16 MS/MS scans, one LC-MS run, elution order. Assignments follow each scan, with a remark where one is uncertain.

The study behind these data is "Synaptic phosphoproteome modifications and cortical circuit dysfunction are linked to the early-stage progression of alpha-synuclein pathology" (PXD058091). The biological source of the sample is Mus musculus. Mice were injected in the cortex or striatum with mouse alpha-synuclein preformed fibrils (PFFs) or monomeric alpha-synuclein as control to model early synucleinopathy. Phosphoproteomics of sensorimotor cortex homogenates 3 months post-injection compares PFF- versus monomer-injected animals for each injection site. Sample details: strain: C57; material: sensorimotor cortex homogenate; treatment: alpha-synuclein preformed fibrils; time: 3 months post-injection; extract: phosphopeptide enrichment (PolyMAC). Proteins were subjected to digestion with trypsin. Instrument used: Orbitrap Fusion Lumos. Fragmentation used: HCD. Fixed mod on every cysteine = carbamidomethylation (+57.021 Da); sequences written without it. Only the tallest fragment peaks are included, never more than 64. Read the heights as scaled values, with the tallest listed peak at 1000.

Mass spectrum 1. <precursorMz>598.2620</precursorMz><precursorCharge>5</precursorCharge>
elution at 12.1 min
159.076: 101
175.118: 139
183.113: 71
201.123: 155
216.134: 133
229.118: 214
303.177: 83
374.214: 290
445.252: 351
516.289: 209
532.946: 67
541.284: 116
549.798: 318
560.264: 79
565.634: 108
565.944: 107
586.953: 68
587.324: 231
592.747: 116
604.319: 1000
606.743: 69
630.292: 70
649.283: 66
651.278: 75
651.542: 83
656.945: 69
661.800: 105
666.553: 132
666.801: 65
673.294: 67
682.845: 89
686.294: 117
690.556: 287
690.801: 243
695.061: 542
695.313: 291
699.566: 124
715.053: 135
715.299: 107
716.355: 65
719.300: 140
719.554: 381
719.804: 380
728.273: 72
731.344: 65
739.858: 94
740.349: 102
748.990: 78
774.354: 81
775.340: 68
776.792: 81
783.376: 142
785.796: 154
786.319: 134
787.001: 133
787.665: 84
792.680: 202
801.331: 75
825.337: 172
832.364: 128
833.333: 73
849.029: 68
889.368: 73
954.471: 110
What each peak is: 175.118 y1 +R | 303.177 y2 +Q | 374.214 y3 +A | 445.252 y4 +A | 516.289 y5 +A | 587.324 y6 +A | 954.471 y9 +HTE | 604.319 y11^2 +PR | 787.001 y21^3 | 229.118 b2 +ID | 740.349 b7-18 | 201.123 a2
Potential peptides:
1. IDASKNEEDEGHSNSS(+79.97)PRHTEAAAAQR (60%)
2. IDAS(+79.97)KNEEDEGHSNSSPRHTEAAAAQR (20%)
Same sequence; the site is what is uncertain.

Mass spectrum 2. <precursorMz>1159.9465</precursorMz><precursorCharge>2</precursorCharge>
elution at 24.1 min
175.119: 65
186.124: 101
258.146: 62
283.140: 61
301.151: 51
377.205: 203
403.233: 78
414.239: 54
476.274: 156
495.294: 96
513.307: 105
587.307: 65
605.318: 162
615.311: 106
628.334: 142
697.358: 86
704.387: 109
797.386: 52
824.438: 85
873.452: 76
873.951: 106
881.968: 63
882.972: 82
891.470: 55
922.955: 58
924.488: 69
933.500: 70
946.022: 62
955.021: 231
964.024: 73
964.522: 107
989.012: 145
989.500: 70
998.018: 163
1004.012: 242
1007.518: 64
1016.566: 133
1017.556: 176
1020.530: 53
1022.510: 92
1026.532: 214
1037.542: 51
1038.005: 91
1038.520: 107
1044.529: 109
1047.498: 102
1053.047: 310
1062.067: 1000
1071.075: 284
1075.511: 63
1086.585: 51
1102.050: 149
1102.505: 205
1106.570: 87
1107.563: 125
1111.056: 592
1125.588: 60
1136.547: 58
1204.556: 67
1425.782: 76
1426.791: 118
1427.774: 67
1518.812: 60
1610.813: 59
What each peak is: 175.119 y1 +R | 403.233 y3 +LD | 615.311 y5 +PD | 1022.510 y10-98 | 1136.547 y11-98
Potential peptides:
1. T(+79.97)EARSSDEENGPPSS(+79.97)PDLDR (30%)
2. TEARSS(+79.97)DEENGPPSS(+79.97)PDLDR (20%)
3. TEARS(+79.97)SDEENGPPSS(+79.97)PDLDR (15%)
4. T(+79.97)EARSSDEENGPPS(+79.97)SPDLDR (5%)
Same sequence; the site is what is uncertain.

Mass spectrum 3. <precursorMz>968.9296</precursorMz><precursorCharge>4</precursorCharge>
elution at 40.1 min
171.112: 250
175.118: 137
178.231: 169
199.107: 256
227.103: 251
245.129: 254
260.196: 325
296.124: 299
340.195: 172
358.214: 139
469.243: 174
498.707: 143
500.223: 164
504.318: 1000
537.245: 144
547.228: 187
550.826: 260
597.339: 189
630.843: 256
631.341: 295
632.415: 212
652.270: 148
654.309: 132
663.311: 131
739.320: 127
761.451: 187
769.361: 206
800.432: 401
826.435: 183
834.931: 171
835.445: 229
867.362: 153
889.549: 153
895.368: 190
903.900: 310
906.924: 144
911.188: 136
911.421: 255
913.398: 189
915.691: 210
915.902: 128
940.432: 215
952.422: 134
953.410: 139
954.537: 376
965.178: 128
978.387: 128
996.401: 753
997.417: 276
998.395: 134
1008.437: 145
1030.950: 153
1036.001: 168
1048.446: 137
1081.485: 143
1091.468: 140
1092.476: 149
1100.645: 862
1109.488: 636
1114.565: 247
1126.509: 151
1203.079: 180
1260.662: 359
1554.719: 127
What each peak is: 260.196 y2 +IK | 504.318 y4 +PF | 632.415 y5 +K | 761.451 y6 +E | 889.549 y7 +K | 1100.645 y9 +PN | 550.826 y9^2 | 1260.662 y10 +C | 630.843 y10^2 | 800.432 y13^2 +PEI | 199.107 b2 +TP | 652.270 b7 | 867.362 b9 +SQ | 996.401 b10 +E | 498.707 b10^2 | 1109.488 b11 +I | 1554.719 b15 | 296.124 b3-18 | 547.228 b6-18 | 978.387 b10-18 | 1091.468 b11-18 | 171.112 a2 | 1081.485 a11 | 227.103 PE internal | 245.129 PF internal | 358.214 PFI internal | 469.243 PNKE internal | 597.339 PNKEK internal | 631.341 y10^2 M+1 | 1092.476 b11-18 M+1
Potential peptides:
1. TPDGGHSSQEIKSETSS(+79.97)NPSS(+79.97)PEICPNKEKPFIK (20%)
2. TPDGGHSSQEIKSETS(+79.97)SNPSS(+79.97)PEICPNKEKPFIK (15%)
3. TPDGGHSSQEIKSETSSNPS(+79.97)S(+79.97)PEICPNKEKPFIK (15%)
4. TPDGGHSSQEIKS(+79.97)ETSSNPSS(+79.97)PEICPNKEKPFIK (10%)
Same sequence; the site is what is uncertain.

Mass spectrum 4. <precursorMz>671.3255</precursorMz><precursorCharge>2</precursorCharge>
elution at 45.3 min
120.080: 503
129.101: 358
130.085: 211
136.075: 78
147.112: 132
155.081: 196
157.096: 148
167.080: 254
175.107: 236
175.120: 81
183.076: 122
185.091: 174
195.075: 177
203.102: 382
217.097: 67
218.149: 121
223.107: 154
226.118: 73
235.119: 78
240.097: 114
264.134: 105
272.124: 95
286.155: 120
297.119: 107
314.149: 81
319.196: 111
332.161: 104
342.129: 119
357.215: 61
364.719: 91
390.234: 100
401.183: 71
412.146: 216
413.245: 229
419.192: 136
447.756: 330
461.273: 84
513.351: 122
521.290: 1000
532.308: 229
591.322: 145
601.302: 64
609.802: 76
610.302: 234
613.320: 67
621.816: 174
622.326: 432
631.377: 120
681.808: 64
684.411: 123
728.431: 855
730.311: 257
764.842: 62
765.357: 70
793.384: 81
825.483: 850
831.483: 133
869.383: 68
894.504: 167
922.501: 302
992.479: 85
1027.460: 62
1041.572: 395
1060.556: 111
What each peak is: 147.112 y1 +K | 218.149 y2 +A | 319.196 y3 +T | 390.234 y4 +A | 461.273 y5 +A | 532.308 y6 +A | 631.377 y7 +V | 728.431 y8 +P | 364.719 y8^2 | 825.483 y9 +P | 413.245 y9^2 | 992.479 y10 +S(+79.97) | 203.102 b2 +TT | 129.101 y1-18 | 130.085 y1-17 | 894.504 y10-98 | 447.756 y10-98^2 | 1041.572 y11-98 | 521.290 y11-98^2 | 185.091 b2-18 | 332.161 b3-18 | 419.192 b4-98 | 175.107 a2 | 622.326 precursor-98^2 | 120.080 imm F
Potential peptides:
1. TTFS(+79.97)PPVAAATAK (99%)
Modifications: phosphorylation on S4
Bond coverage: 11 of 12
Species: Mus musculus

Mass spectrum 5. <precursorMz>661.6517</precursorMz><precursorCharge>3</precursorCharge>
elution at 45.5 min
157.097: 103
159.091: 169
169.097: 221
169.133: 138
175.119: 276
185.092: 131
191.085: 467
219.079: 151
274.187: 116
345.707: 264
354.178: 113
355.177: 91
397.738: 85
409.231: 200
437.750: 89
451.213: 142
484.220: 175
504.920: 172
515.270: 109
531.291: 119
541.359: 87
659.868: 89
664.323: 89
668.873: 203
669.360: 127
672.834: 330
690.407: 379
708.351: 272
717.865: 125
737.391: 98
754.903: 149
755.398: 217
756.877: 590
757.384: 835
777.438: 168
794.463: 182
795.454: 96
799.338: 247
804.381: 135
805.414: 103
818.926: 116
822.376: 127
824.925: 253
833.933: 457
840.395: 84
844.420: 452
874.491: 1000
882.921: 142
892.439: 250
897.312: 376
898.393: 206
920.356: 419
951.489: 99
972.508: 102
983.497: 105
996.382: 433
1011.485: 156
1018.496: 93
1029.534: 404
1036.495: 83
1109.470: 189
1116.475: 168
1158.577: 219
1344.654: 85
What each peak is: 175.119 y1 +R | 409.231 y3 +PH | 690.407 y6 +PAL | 345.707 y6^2 | 777.438 y7 +S | 874.491 y8 +P | 437.750 y8^2 | 897.312 b7 | 996.382 b8 +V | 1109.470 b9 +L | 355.177 b3-17 | 799.338 b7-98 | 1011.485 b9-98
Potential peptides:
1. RQSS(+79.97)QDDVLPSPALPHR (65%)
2. RQS(+79.97)SQDDVLPSPALPHR (35%)
Same sequence; the site is what is uncertain.
Species: Mus musculus

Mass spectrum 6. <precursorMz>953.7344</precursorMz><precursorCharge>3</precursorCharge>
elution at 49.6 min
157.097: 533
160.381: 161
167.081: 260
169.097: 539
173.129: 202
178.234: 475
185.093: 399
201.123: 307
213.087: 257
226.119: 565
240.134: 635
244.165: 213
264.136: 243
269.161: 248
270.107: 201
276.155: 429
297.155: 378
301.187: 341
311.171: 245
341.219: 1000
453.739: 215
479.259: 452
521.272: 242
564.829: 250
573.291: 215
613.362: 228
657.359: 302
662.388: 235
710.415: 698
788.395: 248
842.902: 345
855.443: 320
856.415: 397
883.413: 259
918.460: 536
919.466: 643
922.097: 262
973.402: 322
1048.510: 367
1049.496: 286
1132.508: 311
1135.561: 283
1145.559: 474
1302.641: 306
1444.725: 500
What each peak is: 244.165 y2 +PK | 341.219 y3 +P | 657.359 y7 | 788.395 y8 +M | 1048.510 y10 +PY | 1145.559 y11 +P | 573.291 y11^2 | 297.155 b4-18 | 973.402 b10-18
Potential peptides:
1. GGSLGCQTETDPDTQS(+79.97)PPYMGATSPPK (40%)
2. GGSLGCQTETDPDT(+79.97)QSPPYMGATSPPK (5%)
Same sequence; the site is what is uncertain.

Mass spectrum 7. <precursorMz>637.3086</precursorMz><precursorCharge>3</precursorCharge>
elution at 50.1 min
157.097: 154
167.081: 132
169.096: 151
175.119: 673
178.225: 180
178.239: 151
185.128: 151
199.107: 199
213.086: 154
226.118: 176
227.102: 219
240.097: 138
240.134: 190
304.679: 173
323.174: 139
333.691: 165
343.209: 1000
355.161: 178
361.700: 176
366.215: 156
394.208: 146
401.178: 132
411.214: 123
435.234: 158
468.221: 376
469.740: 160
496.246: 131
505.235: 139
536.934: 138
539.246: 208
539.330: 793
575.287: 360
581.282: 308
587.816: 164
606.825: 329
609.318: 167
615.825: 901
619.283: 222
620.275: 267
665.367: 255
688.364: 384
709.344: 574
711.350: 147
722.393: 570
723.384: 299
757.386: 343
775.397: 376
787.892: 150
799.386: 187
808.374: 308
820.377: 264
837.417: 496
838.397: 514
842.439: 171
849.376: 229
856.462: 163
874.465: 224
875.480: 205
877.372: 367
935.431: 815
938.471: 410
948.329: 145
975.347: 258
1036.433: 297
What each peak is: 175.119 y1 +R | 343.209 y3 +PA | 539.330 y5 +PV | 820.377 y8 +GGS(+79.97) | 1036.433 y10 +TD | 575.287 b5 | 688.364 b6 +L | 775.397 b7 +S | 874.465 b8 +V | 304.679 y6-98^2 | 665.367 y7-98 | 722.393 y8-98 | 361.700 y8-98^2 | 837.417 y9-98 | 938.471 y10-98 | 469.740 y10-98^2 | 709.344 y14-17^2 | 199.107 b2-17 | 757.386 b7-18 | 856.462 b8-18 | 169.096 PA internal
Potential peptides:
1. KSMEVLSVTDGGS(+79.97)PVPAR (99%)
Modifications: phosphorylation on S13
Bond coverage: 8 of 17
Species: Mus musculus

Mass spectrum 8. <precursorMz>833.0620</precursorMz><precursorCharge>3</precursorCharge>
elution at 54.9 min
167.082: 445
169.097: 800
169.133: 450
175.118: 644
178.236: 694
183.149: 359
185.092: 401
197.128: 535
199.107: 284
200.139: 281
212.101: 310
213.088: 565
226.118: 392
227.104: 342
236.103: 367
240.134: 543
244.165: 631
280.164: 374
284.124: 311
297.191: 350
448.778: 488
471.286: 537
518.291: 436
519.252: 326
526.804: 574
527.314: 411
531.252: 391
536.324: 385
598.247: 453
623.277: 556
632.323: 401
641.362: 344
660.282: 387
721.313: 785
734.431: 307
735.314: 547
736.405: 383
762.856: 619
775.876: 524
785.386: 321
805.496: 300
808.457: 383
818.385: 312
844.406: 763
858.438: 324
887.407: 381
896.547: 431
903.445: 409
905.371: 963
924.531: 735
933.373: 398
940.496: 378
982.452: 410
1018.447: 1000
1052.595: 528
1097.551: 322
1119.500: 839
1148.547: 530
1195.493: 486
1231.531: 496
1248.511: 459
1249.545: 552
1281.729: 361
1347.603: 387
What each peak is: 175.118 y1 +R | 519.252 y4 +TEN | 721.313 y6 +SD | 471.286 b3 +KWR | 924.531 b8 | 1052.595 b9 +Q | 526.804 b9^2 | 905.371 y8-98 | 1018.447 y9-98 | 1119.500 y10-98 | 1248.511 y11-98 | 1347.603 y12-98 | 808.457 b7-17 | 518.291 b9-17^2 | 896.547 a8
Potential peptides:
1. KWRPSIGVQVETIS(+79.97)DSDTENR (95%)
Modifications: phosphorylation on S14
Bond coverage: 6 of 20
Species: Mus musculus

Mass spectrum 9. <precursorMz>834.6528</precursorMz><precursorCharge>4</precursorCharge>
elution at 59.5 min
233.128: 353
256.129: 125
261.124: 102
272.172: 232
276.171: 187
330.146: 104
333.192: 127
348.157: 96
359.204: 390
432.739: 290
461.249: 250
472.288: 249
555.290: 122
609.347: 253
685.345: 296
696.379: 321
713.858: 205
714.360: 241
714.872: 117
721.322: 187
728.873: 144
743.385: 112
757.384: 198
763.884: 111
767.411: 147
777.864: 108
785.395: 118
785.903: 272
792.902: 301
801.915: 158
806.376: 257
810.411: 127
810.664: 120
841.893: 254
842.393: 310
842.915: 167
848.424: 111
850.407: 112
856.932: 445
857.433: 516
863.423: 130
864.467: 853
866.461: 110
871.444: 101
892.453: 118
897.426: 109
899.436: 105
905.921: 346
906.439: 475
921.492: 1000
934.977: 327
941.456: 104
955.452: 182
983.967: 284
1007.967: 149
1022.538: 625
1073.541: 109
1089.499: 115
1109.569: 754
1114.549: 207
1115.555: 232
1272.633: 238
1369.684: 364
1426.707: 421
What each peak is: 272.172 y2 +PR | 359.204 y3 +S | 472.288 y4 +I | 609.347 y5 +H | 696.379 y6 +S | 767.411 y7 +A | 864.467 y8 +P | 432.739 y8^2 | 921.492 y9 +G | 461.249 y9^2 | 1022.538 y10 +T | 1109.569 y11 +S | 555.290 y11^2 | 1272.633 y12 +Y | 1369.684 y13 +P | 685.345 y13^2 | 1426.707 y14 +G | 713.858 y14^2 | 276.171 b2 +KF | 721.322 b12^2 | 777.864 b13^2 +L | 806.376 b14^2 +G | 841.893 b15^2 +A | 905.921 b16^2 +Q | 955.452 b17^2 +V | 983.967 b18^2 +G | 728.873 b13-98^2 | 792.902 b15-98^2 | 856.932 b16-98^2 | 934.977 b18-98^2 | 233.128 PY-28 internal | 256.129 TGP internal | 261.124 PY internal | 330.146 PYS-18 internal | 348.157 PYS internal | 714.360 y14^2 M+1 | 842.393 b15^2 M+1 | 857.433 b16-98^2 M+1
Potential peptides:
1. KFS(+79.97)LQERPAGSCLGAQVGPYSTGPASHISPR (75%)
2. KFSLQERPAGS(+79.97)CLGAQVGPYSTGPASHISPR (20%)
Same sequence; the site is what is uncertain.
Species: Mus musculus

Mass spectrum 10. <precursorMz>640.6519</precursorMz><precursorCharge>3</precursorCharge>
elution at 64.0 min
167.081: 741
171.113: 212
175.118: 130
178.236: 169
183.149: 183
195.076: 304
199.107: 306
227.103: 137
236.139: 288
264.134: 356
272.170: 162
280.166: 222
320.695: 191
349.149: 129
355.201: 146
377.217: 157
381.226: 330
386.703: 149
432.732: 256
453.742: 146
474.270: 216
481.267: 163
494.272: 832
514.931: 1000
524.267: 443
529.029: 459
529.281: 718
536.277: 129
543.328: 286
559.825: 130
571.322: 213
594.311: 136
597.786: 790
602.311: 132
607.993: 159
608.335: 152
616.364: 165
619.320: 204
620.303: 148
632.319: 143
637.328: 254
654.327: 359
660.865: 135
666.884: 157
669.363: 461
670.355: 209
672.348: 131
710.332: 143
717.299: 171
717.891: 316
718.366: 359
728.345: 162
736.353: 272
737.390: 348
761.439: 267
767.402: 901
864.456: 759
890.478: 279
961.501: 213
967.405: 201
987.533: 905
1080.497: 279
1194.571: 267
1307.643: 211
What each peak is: 761.439 y7 | 381.226 y7^2 | 890.478 y8 +E | 987.533 y9 +P | 494.272 y9^2 | 672.348 y13^2 | 536.277 b6-98 | 637.328 b7-98 | 717.299 b7-18 | 607.993 precursor-98^3
Potential peptides:
1. QAS(+79.97)PLGTPTPEADTTLLK (75%)
2. QASPLGT(+79.97)PTPEADTTLLK (10%)
Same sequence; the site is what is uncertain.
Species: Mus musculus

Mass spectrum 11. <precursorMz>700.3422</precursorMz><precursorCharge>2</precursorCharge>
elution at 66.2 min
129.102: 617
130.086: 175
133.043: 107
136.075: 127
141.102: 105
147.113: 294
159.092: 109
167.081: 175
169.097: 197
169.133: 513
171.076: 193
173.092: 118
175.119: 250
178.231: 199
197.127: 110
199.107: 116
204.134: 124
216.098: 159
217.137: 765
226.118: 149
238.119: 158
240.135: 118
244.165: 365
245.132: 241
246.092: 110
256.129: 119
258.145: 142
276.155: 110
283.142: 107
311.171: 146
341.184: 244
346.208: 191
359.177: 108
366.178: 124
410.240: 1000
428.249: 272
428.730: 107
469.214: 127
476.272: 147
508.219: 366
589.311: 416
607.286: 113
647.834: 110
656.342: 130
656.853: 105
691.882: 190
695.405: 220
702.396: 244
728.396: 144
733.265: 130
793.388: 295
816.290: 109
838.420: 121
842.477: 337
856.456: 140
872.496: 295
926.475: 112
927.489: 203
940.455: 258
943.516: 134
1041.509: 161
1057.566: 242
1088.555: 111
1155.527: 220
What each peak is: 147.113 y1 +K | 244.165 y2 +P | 508.219 y4 +PS(+79.97) | 940.455 y8 | 1041.509 y9 +T | 1155.527 y10 +N | 245.132 b2 +IM | 359.177 b3 +N | 607.286 b5 +TF | 793.388 b7 +SV | 129.102 y1-18 | 130.086 y1-17 | 410.240 y4-98 | 695.405 y7-98 | 842.477 y8-98 | 943.516 y9-98 | 1057.566 y10-98 | 217.137 a2
Potential peptides:
1. IMNTFSVVPS(+79.97)PK (99%)
Modifications: phosphorylation on S10
Bond coverage: 8 of 11

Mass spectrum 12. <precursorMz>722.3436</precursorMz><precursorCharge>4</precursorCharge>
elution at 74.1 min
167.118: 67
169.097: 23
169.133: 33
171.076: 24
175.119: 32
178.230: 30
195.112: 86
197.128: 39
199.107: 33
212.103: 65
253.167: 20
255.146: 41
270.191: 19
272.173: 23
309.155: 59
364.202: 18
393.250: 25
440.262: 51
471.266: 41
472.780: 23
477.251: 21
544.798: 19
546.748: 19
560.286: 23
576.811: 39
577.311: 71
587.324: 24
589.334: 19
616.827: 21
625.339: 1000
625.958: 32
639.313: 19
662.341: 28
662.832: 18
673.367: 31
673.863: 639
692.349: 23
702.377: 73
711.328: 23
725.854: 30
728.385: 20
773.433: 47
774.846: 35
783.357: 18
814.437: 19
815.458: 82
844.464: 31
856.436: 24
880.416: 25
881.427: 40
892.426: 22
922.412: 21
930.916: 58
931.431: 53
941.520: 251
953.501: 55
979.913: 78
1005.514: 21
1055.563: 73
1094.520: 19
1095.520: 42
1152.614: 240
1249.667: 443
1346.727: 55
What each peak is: 702.377 y6 | 815.458 y7 +L | 270.191 b2 +LR | 546.748 b9^2 | 711.328 b12^2 +LTD | 783.357 b14^2 +GS | 922.412 b16^2 +YD | 979.913 b17^2 +D | 253.167 b2-17 | 175.119 b3-18^2 | 662.341 b12-98^2 | 774.846 b14-17^2 | 930.916 b17-98^2
Potential peptides:
1. LRPS(+79.97)RSAEDLTDGSYDDILNAEQLK (45%)
2. LRPSRS(+79.97)AEDLTDGSYDDILNAEQLK (40%)
Same sequence; the site is what is uncertain.
Species: Mus musculus

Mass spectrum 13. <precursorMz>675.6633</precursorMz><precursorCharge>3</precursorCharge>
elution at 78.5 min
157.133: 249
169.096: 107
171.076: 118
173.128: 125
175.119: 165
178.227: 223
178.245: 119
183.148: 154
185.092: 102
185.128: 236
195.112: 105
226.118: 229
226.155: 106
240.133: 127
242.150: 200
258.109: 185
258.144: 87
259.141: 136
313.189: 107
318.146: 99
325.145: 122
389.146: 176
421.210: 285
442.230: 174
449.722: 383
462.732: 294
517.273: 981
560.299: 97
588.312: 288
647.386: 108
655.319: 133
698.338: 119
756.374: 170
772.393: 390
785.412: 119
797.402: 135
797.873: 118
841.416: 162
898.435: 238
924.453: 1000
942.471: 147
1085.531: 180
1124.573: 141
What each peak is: 175.119 y1 +R | 517.273 y5 | 259.141 y5^2 | 588.312 y6 +A | 772.393 y8 +PS | 185.128 b2 +LA | 785.412 b7 | 841.416 y9-98 | 421.210 y9-98^2 | 942.471 y10-98 | 157.133 a2 | 240.133 APA internal | 313.189 AIQ internal | 318.146 MVS internal | 389.146 QEM internal | 442.230 AIQE internal
Potential peptides:
1. LAIQEMVSLTS(+79.97)PSAPASSR (90%)
Modifications: phosphorylation on S11
Bond coverage: 6 of 18
Species: Mus musculus

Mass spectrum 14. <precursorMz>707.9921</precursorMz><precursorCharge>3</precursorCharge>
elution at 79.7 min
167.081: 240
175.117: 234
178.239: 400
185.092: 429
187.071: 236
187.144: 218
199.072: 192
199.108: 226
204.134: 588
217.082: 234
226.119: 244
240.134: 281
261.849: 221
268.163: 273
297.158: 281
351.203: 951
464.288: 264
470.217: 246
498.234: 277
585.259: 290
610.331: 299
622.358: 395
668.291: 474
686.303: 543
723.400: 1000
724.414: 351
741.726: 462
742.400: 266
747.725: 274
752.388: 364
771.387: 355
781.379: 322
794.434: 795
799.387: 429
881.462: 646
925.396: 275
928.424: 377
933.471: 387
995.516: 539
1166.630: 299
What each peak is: 204.134 y2 +GK | 351.203 y3 +F | 464.288 y4 +I | 268.163 y5^2 +A | 622.358 y6 +S | 723.400 y7 +T | 794.434 y8 +A | 881.462 y9 +S | 995.516 y10 +N | 470.217 b5-98 | 686.303 b7-98 | 799.387 b8-98 | 928.424 b9-98 | 199.072 SE-18 internal | 217.082 SE internal
Potential peptides:
1. ATLS(+79.97)DSEIETNSATSAIFGK (60%)
2. AT(+79.97)LSDSEIETNSATSAIFGK (25%)
3. ATLSDS(+79.97)EIETNSATSAIFGK (15%)
Same sequence; the site is what is uncertain.
Species: Mus musculus

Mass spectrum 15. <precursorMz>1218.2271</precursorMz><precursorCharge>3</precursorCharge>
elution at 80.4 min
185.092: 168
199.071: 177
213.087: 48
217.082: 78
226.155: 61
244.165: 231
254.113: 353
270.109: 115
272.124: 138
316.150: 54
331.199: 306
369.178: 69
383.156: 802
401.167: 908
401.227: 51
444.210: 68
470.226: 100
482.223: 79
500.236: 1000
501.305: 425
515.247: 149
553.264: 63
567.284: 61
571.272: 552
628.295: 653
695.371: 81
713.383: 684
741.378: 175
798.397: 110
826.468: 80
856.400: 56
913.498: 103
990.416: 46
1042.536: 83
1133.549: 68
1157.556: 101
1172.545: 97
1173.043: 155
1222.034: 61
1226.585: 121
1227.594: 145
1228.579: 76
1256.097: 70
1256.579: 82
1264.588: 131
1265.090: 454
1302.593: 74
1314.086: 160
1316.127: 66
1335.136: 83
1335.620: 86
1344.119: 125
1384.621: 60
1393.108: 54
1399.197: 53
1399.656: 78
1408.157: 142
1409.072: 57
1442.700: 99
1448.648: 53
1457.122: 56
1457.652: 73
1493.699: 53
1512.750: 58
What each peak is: 244.165 y2 +PK | 331.199 y3 +S | 501.305 y5 +GL | 713.383 y7 +PD | 826.468 y8 +L | 913.498 y9 +S | 1042.536 y10 +E | 185.092 b2 +(+42.01)-AA | 272.124 b3 +S | 401.167 b4 +E | 500.236 b5 +V | 571.272 b6 +A | 628.295 b7 +G | 741.378 b8 +L | 798.397 b9 +G | 226.155 y2-18 | 695.371 y7-18 | 1226.585 y12-98 | 1512.750 y15-98 | 1172.545 y23-98^2 | 1264.588 y25-98^2 | 254.113 b3-18 | 383.156 b4-18 | 482.223 b5-18 | 553.264 b6-18 | 199.071 SE-18 internal | 213.087 PD internal | 217.082 SE internal | 270.109 PDG internal | 316.150 SEV internal | 369.178 PSPS internal | 470.226 PDGLS internal | 1173.043 y23-98^2 M+1 | 1227.594 y12-98 M+1
Potential peptides:
1. (+42.01)-AASEVAGLGAGTPSPSESSALCASKS(+79.97)DESLPDGLSPK (75%)
2. (+42.01)-AASEVAGLGAGTPSPSESSALCAS(+79.97)KSDESLPDGLSPK (15%)
Same sequence; the site is what is uncertain.
Species: Mus musculus

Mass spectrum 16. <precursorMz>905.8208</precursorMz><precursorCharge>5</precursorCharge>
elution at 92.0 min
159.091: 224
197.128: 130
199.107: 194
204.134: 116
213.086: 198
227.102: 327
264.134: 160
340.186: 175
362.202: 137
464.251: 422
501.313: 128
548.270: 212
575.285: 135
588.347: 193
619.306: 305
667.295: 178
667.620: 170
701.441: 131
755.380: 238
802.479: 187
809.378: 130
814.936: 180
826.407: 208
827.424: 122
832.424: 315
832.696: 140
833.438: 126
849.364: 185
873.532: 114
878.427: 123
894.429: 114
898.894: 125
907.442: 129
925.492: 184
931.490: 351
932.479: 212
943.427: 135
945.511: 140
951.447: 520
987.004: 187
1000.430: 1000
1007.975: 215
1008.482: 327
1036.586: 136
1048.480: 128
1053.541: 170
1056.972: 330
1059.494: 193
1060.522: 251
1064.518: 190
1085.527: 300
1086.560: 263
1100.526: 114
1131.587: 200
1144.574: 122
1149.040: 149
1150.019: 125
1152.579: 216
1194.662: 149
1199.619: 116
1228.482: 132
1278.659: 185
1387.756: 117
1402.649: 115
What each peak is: 204.134 y2 +GK | 464.251 y4 +PY | 755.380 y6 +YQ | 826.407 y7 +A | 1278.659 y11 | 943.427 b17^2 | 575.285 y5-17 | 809.378 y7-17 | 197.128 b2-18
Potential peptides:
1. ITDFGMCKENVFPGSTTRTFCGT(+79.97)PDYIAPEIIAYQPYGK (15%)
2. IT(+79.97)DFGMCKENVFPGSTTRTFCGTPDYIAPEIIAYQPYGK (15%)
3. ITDFGMCKENVFPGSTTRTFCGTPDY(+79.97)IAPEIIAYQPYGK (10%)
4. ITDFGMCKENVFPGS(+79.97)TTRTFCGTPDYIAPEIIAYQPYGK (5%)
Same sequence; the site is what is uncertain.